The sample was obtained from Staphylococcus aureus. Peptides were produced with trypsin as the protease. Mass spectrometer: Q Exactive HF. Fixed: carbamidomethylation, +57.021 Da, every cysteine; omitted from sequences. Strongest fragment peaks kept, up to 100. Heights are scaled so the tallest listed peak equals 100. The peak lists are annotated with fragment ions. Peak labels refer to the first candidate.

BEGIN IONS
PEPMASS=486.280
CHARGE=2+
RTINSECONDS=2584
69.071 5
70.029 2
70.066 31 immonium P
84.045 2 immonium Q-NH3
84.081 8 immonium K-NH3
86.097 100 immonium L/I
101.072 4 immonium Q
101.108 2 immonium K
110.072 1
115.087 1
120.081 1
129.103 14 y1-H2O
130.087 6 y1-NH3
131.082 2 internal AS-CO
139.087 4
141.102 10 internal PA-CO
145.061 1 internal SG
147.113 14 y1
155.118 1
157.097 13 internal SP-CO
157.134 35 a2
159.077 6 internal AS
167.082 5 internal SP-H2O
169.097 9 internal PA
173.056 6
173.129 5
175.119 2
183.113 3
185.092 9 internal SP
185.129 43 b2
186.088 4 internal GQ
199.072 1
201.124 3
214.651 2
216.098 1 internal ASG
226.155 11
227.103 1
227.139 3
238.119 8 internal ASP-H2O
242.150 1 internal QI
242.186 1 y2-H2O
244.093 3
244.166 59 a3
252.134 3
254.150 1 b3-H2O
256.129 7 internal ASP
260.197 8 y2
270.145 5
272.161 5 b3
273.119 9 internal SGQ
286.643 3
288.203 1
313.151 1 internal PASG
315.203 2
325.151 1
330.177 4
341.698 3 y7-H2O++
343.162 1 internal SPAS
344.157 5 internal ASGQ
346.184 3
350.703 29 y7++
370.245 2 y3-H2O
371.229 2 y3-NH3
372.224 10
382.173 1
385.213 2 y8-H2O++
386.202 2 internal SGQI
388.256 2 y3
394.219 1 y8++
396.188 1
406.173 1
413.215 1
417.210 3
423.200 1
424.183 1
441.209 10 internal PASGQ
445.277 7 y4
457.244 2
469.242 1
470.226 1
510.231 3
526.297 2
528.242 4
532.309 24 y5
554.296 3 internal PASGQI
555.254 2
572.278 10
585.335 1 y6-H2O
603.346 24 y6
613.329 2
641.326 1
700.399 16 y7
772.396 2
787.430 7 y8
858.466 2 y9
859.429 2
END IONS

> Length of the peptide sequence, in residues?
10 amino acid residues.

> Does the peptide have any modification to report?
No, none to report.

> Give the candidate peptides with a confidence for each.
IASPASGQIK [99%]

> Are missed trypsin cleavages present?
Missed sites: 0.